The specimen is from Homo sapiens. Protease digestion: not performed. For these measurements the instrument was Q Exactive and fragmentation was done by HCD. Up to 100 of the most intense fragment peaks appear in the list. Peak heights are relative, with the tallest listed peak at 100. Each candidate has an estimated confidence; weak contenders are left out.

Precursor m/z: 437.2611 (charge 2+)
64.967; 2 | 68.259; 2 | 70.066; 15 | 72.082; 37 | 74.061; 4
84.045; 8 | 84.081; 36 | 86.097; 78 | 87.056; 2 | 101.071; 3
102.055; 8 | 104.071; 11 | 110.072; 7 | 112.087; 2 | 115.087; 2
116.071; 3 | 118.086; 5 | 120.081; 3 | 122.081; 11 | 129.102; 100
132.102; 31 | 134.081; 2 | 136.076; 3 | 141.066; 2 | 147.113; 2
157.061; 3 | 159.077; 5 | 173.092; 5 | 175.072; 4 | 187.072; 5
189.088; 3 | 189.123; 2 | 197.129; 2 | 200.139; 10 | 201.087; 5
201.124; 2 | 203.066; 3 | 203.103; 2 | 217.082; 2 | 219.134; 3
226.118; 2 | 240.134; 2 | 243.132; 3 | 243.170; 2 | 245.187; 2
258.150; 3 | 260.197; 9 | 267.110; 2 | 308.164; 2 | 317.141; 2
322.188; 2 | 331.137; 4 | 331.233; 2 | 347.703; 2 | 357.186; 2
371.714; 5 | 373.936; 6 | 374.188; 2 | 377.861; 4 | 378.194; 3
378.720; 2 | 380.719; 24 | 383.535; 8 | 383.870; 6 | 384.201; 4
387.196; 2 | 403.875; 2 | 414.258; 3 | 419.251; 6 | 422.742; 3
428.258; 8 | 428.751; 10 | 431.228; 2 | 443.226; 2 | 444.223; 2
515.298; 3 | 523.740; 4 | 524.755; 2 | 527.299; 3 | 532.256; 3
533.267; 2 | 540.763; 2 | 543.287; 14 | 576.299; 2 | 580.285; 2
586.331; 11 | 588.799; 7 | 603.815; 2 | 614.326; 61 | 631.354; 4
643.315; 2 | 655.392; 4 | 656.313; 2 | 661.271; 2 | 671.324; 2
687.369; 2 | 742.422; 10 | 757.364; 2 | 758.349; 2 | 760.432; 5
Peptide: AERSVAKL, 99%
Calculated monoisotopic mass: 872.5080 Da
Precursor mass error: -0.4 ppm
Bond coverage: 6 of 7
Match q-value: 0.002
Order taken from the database: A1-E2
Identified fragments:
86.097,immonium L/I
614.326,b6
72.082,immonium V
84.081,immonium K-17
132.102,y1
543.287,b5
586.331,a6
428.751,precursor-17^2+
742.422,b7
260.197,y2
102.055,immonium E
428.258,precursor-18^2+
84.045,immonium E-18
371.714,b7^2+
173.092,a2
201.087,b2
331.233,y3
243.170,y2-17
357.186,b3
112.087,immonium R-17
444.223,b4